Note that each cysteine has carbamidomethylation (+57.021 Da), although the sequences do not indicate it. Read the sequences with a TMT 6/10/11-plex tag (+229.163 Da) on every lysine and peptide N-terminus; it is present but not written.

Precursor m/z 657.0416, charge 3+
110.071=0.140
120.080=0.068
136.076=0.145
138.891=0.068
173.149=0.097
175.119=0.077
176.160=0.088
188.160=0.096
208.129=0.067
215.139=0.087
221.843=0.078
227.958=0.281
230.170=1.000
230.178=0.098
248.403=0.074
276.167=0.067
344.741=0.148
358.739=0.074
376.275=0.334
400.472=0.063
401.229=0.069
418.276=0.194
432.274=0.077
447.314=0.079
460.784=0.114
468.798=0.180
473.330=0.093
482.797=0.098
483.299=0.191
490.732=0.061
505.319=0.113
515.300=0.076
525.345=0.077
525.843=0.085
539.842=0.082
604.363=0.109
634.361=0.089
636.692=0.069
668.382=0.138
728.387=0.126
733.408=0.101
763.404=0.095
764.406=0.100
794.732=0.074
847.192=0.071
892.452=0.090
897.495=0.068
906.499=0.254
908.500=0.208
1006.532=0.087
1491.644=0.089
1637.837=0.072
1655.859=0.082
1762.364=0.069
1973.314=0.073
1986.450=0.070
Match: KEFTLEEEEK
P(correct): 0.99
Close rivals: none found
Chemical formula: C80[13C]12H148N15[15N]3O28
Neutral mass: 1968.103 Da
Peaks accounted for:
mz,ion
376.275,y1
505.319,y2
634.361,y3
763.404,y4
892.452,y5
358.739,b2^2+
432.274,b3^2+
482.797,b4^2+
668.382,b7^2+
120.080,immonium F
230.170,whole tag

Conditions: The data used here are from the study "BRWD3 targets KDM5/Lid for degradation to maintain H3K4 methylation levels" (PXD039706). In terms of species, the sample is from Drosophila melanogaster. Recorded for this sample: material: embryos; time: 18-24 h after egg laying; extract: anti-HA immunoprecipitation; mixed conditions: BRWD3-HA IP and Oregon-R control IP, 3 replicates each. Peptides were produced with trypsin as the protease. Setup: Orbitrap Fusion, HCD.